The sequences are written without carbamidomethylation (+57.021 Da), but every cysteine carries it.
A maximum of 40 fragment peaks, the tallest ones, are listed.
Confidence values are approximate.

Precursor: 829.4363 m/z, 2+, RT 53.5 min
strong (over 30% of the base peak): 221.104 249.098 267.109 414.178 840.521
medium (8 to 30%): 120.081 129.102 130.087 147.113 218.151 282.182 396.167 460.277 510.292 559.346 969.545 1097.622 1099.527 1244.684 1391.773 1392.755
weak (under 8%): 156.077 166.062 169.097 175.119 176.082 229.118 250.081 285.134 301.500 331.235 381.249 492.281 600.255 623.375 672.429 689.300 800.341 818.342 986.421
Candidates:
  EHFFGAEPALVELAK: 99%
PTMs: none | Chemical formula: C78H116N18O22 | Calculated monoisotopic mass: 1656.8512 Da | Precursor error: +4.2 ppm | Matched intensity: 82% | Cleavages seen: 11 of 14 | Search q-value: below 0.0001 | Precursor neutral mass: 1656.858 Da | Order taken from the database: E1-H2, G5-A6, P8-A9
Peak assignments: 120.08 (imm F) | 129.10 (y1-H2O) | 130.09 (y1-NH3) | 147.11 (y1) | 169.10 (internal-PA) | 218.15 (y2) | 229.12 (internal-VE) | 249.10 (b2-H2O) | 267.11 (b2) | 282.18 (internal-PAL) | 285.13 (internal-HF) | 331.24 (y3) | 381.25 (internal-PALV) | 396.17 (b3-H2O) | 414.18 (b3) | 460.28 (y4) | 510.29 (internal-PALVE) | 559.35 (y5) | 600.26 (b5-H2O) | 623.38 (internal-PALVEL) | 672.43 (y6) | 689.30 (b6) | 800.34 (b7-H2O) | 818.34 (b7) | 840.52 (y8) | 1097.62 (y11) | 1099.53 (b10) | 1244.68 (y12)

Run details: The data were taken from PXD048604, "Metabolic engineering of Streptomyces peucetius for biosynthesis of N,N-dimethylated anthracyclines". Material from Streptomyces peucetius subsp. caesius was analysed. Proteins were proteolysed with trypsin. Precursors were fragmented using HCD; instrument: Q Exactive HF.